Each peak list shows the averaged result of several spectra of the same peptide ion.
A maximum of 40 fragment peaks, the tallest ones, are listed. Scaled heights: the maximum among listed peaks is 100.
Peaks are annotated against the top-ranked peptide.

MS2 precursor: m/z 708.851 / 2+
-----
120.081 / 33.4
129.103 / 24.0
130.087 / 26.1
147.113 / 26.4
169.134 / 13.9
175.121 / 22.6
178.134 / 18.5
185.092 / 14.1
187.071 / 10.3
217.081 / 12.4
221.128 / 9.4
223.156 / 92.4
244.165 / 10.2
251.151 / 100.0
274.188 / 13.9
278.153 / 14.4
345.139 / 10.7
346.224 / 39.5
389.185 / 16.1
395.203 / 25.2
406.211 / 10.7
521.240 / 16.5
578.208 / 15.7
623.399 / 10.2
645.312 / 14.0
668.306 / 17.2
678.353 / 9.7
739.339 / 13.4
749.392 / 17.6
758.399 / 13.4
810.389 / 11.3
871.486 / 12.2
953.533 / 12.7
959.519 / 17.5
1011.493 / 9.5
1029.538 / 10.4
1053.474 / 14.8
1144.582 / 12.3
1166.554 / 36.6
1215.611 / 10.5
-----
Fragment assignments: 251.151 -> b(2), 223.156 -> a(2), 346.224 -> b(3)-H2O, 1166.554 -> y(10), 120.081 -> immonium F, 147.113 -> y(1), 130.087 -> y(1)-NH3, 129.103 -> y(1)-H2O, 749.392 -> b(7), 668.306 -> y(5), 521.240 -> y(4), 389.185 -> y(3)-NH3, 1053.474 -> y(9), 278.153 -> y(2), 739.339 -> y(6), 810.389 -> y(7), 406.211 -> y(3), 678.353 -> b(6), 1011.493 -> b(9)
Assignment: HLLNEAAFDQMK (confidence 99%)
Calculated monoisotopic mass: 1415.6867 Da; Intensity explained: 65%

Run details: Taxonomy: Escherichia coli. Frag. method: HCD.